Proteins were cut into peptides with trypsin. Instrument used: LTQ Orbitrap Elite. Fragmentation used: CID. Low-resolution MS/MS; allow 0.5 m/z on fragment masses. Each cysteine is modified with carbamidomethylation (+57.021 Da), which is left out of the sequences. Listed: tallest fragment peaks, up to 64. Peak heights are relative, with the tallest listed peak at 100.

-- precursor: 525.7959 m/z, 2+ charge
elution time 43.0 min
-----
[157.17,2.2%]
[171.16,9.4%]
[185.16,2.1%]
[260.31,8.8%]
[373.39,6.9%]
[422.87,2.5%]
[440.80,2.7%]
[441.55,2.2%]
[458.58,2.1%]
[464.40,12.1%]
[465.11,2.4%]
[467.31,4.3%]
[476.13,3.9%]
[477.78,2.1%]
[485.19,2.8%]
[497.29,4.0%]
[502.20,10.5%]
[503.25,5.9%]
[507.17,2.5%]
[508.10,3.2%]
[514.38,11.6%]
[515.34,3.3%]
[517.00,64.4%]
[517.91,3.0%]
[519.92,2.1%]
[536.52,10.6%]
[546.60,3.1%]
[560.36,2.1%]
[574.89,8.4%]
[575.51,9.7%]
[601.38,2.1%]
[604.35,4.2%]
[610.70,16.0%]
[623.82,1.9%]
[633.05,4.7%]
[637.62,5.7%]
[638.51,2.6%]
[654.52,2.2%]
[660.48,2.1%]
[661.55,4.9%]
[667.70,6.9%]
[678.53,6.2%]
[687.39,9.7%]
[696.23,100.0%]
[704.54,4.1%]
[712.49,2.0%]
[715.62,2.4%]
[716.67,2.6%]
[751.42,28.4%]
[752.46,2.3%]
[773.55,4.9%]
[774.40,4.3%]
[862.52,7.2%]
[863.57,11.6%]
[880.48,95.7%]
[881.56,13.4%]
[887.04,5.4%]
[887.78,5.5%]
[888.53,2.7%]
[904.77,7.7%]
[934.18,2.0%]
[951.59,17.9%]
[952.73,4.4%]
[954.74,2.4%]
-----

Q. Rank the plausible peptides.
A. VAENTYLLK
Estimated confidence: 99%

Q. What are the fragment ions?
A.
y2 260.31
y3 373.39
y4 536.52
y5 637.62
y6 751.42
y7 880.48
y8 951.59
b2 171.16
b6 678.53
b8 904.77
y7-H2O 862.52
y7-NH3 863.57
b5-H2O 497.29
b6-H2O 660.48
b7-H2O 773.55
precursor-H2O^2 517.00
y5 M+1 638.51
y6 M+1 752.46
y7 M+1 881.56
y8 M+1 952.73

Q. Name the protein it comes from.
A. Vitellogenin (vtg1, Q92093), residues 63 to 71; number of other genes with the same peptide: 44.

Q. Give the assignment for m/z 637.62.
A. You are looking at y5 at m/z 637.62, which corresponds to the last 5 residues (TYLLK), charge 1+.